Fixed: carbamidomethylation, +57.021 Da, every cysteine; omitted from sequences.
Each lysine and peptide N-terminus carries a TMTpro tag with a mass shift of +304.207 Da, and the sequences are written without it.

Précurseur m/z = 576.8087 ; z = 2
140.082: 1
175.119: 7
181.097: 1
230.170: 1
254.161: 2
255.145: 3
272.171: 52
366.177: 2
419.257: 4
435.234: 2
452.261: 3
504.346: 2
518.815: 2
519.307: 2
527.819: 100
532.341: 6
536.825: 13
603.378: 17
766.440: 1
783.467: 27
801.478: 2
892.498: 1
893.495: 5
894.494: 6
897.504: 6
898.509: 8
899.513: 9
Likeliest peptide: NLAPT[+79.9663]PR
Confidence in the match: 0.99
Chemical formula: C41[13C]7H83N12[15N]2O16P
Share of listed intensity explained: 78%
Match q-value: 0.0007
Source protein: Interferon regulatory factor 2-binding protein 1 (IRF2BP1, Q8IU81)
Location: 373-379
Taxon: Homo sapiens
Observed mass: 1151.603 Da
Order taken from the database: P4-T5
Annotated peaks:
ion	m/z
p-H3PO4²⁺	527.819
y2	272.171
b5-H3PO4	783.467
b3	603.378
y1	175.119
b2	532.341
b1	419.257
y4-H3PO4	452.261
y2-NH3	255.145
a2	504.346
y2-H2O	254.161

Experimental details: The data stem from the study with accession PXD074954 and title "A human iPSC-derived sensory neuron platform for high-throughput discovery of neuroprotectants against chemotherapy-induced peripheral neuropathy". In terms of species, the sample is from Homo sapiens. Cleaved with trypsin. Instrument and fragmentation method: Orbitrap Ascend, HCD.